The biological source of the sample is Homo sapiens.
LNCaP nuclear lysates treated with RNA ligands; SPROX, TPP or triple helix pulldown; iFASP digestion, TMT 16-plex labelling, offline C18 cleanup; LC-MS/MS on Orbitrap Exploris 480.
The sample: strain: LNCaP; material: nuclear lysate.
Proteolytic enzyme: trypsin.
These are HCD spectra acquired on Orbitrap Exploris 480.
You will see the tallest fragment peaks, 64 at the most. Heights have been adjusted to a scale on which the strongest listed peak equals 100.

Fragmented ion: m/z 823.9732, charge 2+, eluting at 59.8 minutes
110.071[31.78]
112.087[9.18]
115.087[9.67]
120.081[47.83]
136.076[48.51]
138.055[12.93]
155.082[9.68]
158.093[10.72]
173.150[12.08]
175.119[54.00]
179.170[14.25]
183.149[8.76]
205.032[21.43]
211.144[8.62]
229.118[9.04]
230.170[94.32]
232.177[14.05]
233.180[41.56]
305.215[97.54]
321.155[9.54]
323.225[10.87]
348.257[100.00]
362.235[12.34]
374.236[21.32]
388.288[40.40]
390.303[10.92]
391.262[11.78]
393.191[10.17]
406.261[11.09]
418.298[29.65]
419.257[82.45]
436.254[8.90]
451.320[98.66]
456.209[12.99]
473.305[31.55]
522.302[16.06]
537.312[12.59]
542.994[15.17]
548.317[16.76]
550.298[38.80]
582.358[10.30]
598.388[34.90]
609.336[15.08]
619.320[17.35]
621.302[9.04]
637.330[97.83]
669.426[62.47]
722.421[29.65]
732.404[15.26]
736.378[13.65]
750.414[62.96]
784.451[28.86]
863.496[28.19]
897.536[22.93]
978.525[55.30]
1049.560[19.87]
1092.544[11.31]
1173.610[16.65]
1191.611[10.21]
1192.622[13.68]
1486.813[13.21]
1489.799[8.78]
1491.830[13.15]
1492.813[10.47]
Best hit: (tmtpro)-NMSIIDAFK(tmtpro)
Confidence: confident, 99%
Could also be: none
Chemical formula: C62[13C]14H125N13[15N]4O20S
Monoisotopic mass: 1645.9359 Da
Mass error: -2.4 ppm
Explained intensity: 50%
Backbone bonds with an ion: 8 of 8
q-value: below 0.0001
From protein: Double-strand break repair protein MRE11 (MRE11, P49959)
Taxon: Homo sapiens
Measured neutral mass: 1645.932 Da
Residues the ladder does not order: none
Annotated peaks:
110.071[31.78] = none
112.087[9.18] = none
115.087[9.67] = none
120.081[47.83] = imm. F
136.076[48.51] = none
138.055[12.93] = none
155.082[9.68] = none
158.093[10.72] = none
173.150[12.08] = none
175.119[54.00] = none
179.170[14.25] = none
183.149[8.76] = none
205.032[21.43] = none
211.144[8.62] = none
229.118[9.04] = internal ID
230.170[94.32] = none
232.177[14.05] = none
233.180[41.56] = none
305.215[97.54] = tag ion
321.155[9.54] = none
323.225[10.87] = none
348.257[100.00] = none
362.235[12.34] = none
374.236[21.32] = none
388.288[40.40] = none
390.303[10.92] = none
391.262[11.78] = a(1)
393.191[10.17] = none
406.261[11.09] = none
418.298[29.65] = none
419.257[82.45] = b(1)
436.254[8.90] = none
451.320[98.66] = y(1)
456.209[12.99] = none
473.305[31.55] = none
522.302[16.06] = a(2)
537.312[12.59] = none
542.994[15.17] = none
548.317[16.76] = none
550.298[38.80] = b(2)
582.358[10.30] = none
598.388[34.90] = y(2)
609.336[15.08] = a(3)
619.320[17.35] = b(3)-18
621.302[9.04] = none
637.330[97.83] = b(3)
669.426[62.47] = y(3)
722.421[29.65] = a(4)
732.404[15.26] = b(4)-18
736.378[13.65] = none
750.414[62.96] = b(4)
784.451[28.86] = y(4)
863.496[28.19] = b(5)
897.536[22.93] = y(5)
978.525[55.30] = b(6)
1049.560[19.87] = b(7)
1092.544[11.31] = none
1173.610[16.65] = none
1191.611[10.21] = none
1192.622[13.68] = none
1486.813[13.21] = none
1489.799[8.78] = none
1491.830[13.15] = none
1492.813[10.47] = none